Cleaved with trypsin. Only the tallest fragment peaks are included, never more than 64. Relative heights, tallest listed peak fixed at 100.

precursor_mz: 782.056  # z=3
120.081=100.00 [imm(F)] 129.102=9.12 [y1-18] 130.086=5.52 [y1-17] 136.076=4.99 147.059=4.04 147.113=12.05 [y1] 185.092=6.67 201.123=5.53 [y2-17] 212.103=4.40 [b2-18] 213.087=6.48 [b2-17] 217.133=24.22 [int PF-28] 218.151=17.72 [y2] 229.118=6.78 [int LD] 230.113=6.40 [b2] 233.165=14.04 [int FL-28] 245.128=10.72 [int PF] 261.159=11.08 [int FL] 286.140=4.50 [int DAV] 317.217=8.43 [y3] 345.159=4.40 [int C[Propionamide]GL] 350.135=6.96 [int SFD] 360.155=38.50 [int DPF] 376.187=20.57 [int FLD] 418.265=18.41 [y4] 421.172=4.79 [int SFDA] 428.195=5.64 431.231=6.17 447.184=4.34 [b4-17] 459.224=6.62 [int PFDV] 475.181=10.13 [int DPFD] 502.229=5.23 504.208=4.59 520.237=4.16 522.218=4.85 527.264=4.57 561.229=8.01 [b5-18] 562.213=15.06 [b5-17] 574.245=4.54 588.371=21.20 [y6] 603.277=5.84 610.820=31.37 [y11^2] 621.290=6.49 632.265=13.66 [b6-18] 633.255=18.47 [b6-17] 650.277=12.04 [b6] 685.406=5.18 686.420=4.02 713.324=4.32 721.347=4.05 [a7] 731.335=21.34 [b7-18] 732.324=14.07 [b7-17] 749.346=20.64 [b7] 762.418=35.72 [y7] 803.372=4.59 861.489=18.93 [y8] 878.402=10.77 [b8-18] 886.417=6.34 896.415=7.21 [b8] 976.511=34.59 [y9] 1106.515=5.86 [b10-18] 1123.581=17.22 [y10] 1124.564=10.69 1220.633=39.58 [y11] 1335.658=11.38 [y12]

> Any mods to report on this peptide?
Yes. Modification list: propionamide on C15.

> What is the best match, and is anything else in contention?
* QTSFDAVFLDPFDVC[Propionamide]GLTVAK - 90%

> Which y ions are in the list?
y1, y2, y3, y4, y6, y7, y8, y9, y10, y11 and y12.

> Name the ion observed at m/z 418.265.
mz=418.265; ion=y4; description=the last 4 residues (TVAK), charge 1+